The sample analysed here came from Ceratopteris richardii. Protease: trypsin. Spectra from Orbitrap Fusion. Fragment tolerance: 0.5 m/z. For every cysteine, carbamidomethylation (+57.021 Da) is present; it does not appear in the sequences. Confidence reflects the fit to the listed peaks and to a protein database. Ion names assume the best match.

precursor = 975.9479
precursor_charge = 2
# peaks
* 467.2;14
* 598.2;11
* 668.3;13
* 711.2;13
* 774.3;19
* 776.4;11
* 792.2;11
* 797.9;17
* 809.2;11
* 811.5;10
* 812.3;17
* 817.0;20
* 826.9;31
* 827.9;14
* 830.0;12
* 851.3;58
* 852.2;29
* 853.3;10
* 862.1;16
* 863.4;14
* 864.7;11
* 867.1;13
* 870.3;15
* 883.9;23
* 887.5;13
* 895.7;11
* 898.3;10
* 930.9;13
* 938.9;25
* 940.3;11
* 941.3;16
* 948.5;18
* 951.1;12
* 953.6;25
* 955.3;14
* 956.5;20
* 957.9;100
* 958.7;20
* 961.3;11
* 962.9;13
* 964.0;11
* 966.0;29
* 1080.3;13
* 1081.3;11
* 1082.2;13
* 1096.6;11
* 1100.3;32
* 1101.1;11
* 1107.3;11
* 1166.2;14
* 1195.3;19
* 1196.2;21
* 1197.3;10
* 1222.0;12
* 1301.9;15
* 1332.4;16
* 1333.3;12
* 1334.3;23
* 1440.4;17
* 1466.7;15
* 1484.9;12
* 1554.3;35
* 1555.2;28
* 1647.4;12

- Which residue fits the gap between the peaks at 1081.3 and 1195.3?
  They sit 114.0 apart, and that matches asparagine (N) (residue mass 114.0).

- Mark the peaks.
  y7 at 851.3, y13 at 1554.3, b10 at 1100.3, y14^2+ at 826.9, y13 iso1 at 1555.2, y15^2+ at 883.9, y10 at 1195.3, b8 at 870.3, y3 at 467.2, b10-H2O at 1082.2, y9 at 1081.3, y10^2+ at 598.2, b10 iso1 at 1101.1, y16^2+ at 940.3

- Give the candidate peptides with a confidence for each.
  ALLVDDENDDPSSLYER (confidence 99%)